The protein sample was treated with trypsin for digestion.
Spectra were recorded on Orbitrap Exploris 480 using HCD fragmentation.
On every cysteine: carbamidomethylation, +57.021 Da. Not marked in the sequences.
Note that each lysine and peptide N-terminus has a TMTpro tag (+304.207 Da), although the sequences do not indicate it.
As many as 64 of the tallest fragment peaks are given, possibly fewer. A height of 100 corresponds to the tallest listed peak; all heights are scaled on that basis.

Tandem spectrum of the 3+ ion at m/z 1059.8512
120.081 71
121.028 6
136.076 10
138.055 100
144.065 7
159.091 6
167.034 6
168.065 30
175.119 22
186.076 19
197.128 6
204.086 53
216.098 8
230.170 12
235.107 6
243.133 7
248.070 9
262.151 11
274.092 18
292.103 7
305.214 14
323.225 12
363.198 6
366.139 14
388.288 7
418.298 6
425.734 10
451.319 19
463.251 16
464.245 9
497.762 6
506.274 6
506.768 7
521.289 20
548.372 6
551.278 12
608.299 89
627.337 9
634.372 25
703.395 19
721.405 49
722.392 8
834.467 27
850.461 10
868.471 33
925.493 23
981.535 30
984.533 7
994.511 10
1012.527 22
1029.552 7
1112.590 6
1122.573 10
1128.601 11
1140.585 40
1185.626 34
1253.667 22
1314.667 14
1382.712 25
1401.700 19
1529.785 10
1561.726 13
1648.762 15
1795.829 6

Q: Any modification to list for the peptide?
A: Modifications to report: none.

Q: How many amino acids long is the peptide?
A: The peptide is 26 residues long.

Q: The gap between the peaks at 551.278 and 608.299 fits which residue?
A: The step is 57.021; glycine (G) has residue mass 57.021 and matches it.

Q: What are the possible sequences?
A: {"TDLSFGSQIEFSCSEGFFLIGSTTSR": 0.99}

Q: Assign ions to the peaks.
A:
120.081 immonium F
175.119 y1
216.098 int. SQ
235.107 int. SF
243.133 int. IE
248.070 int. SC
262.151 y2
305.214 intact tag
363.198 y3
464.245 y4
521.289 b2
551.278 y5
608.299 y6
634.372 b3
703.395 b4-H2O
721.405 b4
834.467 y8
850.461 b5-H2O
868.471 b5
925.493 b6
981.535 y9
984.533 a7
994.511 b7-H2O
1012.527 b7
1112.590 a8
1122.573 b8-H2O
1128.601 y10
1140.585 b8
1185.626 y11
1253.667 b9
1314.667 y12
1382.712 b10
1401.700 y13
1529.785 b11
1561.726 y14
1648.762 y15
1795.829 y16

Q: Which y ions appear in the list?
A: y1, y2, y3, y4, y5, y6, y8, y9, y10, y11, y12, y13, y14, y15 and y16.

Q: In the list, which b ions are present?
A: b2, b3, b4, b5, b6, b7, b8, b9, b10 and b11.